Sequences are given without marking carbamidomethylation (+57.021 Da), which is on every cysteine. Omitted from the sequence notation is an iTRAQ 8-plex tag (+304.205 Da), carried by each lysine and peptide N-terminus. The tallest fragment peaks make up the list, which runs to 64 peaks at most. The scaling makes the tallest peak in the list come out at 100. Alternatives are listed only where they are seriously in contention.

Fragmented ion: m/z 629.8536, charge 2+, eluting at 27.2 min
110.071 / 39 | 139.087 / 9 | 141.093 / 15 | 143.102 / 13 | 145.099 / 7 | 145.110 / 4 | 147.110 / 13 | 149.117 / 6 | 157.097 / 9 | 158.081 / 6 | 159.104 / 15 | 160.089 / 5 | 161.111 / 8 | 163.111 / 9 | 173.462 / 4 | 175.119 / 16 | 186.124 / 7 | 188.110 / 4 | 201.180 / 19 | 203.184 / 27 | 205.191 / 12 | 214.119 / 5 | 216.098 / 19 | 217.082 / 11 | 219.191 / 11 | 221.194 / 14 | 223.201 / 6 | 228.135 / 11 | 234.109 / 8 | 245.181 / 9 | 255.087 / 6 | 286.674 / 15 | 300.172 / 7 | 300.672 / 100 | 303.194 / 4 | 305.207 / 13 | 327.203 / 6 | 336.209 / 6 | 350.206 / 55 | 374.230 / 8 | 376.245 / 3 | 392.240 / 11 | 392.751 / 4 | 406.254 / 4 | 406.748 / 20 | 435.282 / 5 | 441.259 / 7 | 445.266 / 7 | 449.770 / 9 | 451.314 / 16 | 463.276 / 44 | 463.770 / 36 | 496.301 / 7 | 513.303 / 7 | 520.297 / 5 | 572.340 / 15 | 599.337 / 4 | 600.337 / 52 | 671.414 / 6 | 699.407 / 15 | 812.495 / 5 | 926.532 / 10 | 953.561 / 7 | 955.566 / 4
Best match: SAHVLNVQS
Assignment confidence: 0.98
Mods: only the fixed ones | Formula: C47[13C]7H91N16[15N]O17 | Calculated mass: 1257.6984 Da | Precursor mass error: -4.6 ppm | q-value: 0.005 | Measured neutral mass: 1257.693 Da | Order taken from the database: Q8-S9
Peak assignments:
110.071 / 39 H immonium | 139.087 / 9 none | 141.093 / 15 none | 143.102 / 13 none | 145.099 / 7 none | 145.110 / 4 none | 147.110 / 13 none | 149.117 / 6 none | 157.097 / 9 none | 158.081 / 6 none | 159.104 / 15 none | 160.089 / 5 none | 161.111 / 8 none | 163.111 / 9 none | 173.462 / 4 none | 175.119 / 16 none | 186.124 / 7 int. NV-28 | 188.110 / 4 none | 201.180 / 19 none | 203.184 / 27 none | 205.191 / 12 none | 214.119 / 5 int. NV | 216.098 / 19 y2-18 | 217.082 / 11 y2-17 | 219.191 / 11 none | 221.194 / 14 none | 223.201 / 6 none | 228.135 / 11 int. LN | 234.109 / 8 y2 | 245.181 / 9 none | 255.087 / 6 none | 286.674 / 15 none | 300.172 / 7 none | 300.672 / 100 none | 303.194 / 4 none | 305.207 / 13 none | 327.203 / 6 int. VLN | 336.209 / 6 none | 350.206 / 55 b4(2+) | 374.230 / 8 none | 376.245 / 3 none | 392.240 / 11 b1 | 392.751 / 4 none | 406.254 / 4 none | 406.748 / 20 b5(2+) | 435.282 / 5 a2 | 441.259 / 7 none | 445.266 / 7 b2-18 | 449.770 / 9 none | 451.314 / 16 none | 463.276 / 44 b2 | 463.770 / 36 b6(2+) | 496.301 / 7 none | 513.303 / 7 b7(2+) | 520.297 / 5 none | 572.340 / 15 a3 | 599.337 / 4 none | 600.337 / 52 b3 | 671.414 / 6 a4 | 699.407 / 15 b4 | 812.495 / 5 b5 | 926.532 / 10 b6 | 953.561 / 7 none | 955.566 / 4 none

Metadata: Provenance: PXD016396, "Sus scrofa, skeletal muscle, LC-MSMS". This sample is of Sus scrofa domesticus origin. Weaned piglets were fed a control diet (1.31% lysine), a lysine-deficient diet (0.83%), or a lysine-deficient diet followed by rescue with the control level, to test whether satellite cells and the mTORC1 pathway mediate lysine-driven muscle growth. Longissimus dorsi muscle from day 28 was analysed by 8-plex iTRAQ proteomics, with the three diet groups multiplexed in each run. The proteins were cleaved with trypsin. Fragmentation: HCD; instrument: Orbitrap Fusion.